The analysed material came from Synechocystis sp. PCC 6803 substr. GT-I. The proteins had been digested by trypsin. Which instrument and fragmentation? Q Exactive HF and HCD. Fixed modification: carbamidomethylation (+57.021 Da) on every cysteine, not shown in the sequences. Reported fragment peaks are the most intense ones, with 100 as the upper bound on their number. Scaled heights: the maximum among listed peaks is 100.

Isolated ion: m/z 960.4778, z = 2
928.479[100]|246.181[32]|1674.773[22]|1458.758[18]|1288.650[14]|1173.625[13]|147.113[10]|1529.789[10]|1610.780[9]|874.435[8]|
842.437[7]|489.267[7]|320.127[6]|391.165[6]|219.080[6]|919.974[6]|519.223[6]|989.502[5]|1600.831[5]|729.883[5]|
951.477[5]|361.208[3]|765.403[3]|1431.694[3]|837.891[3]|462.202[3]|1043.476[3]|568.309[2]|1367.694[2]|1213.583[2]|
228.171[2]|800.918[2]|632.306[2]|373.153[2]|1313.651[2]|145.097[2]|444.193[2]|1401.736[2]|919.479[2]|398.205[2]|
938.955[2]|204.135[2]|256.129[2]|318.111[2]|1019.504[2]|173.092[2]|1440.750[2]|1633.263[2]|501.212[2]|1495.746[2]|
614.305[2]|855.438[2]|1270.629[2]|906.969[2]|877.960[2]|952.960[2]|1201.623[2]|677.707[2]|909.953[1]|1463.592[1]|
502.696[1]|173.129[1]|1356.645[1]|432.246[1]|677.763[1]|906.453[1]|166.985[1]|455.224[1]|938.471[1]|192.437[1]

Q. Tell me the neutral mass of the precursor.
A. 1918.941 Da, where the mass equals 2 times (m/z − 1.00728).

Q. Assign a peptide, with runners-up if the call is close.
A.
1) TAM[Oxidation]AAGIDAINRTEGADVK, 99%

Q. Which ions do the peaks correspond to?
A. a2 at 145.097 | y1 at 147.113 | b2 at 173.092 | int. AM[Oxidation] at 219.080 | y2-H2O at 228.171 | y2 at 246.181 | b3-CH4SO at 256.129 | b3 at 320.127 | y3 at 361.208 | b4-H2O at 373.153 | b4 at 391.165 | b5-CH4SO at 398.205 | y4 at 432.246 | b5-H2O at 444.193 | b6-CH4SO at 455.224 | b5 at 462.202 | y5 at 489.267 | b6-H2O at 501.212 | b6 at 519.223 | b7-CH4SO at 568.309 | b7 at 632.306 | y14++ at 729.883 | y15++ at 765.403 | y16++ at 800.918 | b17++ at 837.891 | y17-CH4SO++ at 842.437 | y17++ at 874.435 | y18-CH4SO++ at 877.960 | y18++ at 909.953 | prec-CH4SO++ at 928.479 | prec-H2O++ at 951.477 | y9 at 989.502 | y11 at 1173.625 | y12-H2O at 1270.629 | y12 at 1288.650 | b14-CH4SO at 1367.694 | y13 at 1401.736 | b14 at 1431.694 | y14-H2O at 1440.750 | y14 at 1458.758 | b16-CH4SO at 1495.746 | y15 at 1529.789 | y16 at 1600.831 | b17-CH4SO at 1610.780 | b17 at 1674.773

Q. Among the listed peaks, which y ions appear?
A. y1, y2, y3, y4, y5, y9, y11, y12, y13, y14, y15, y16, y17 and y18.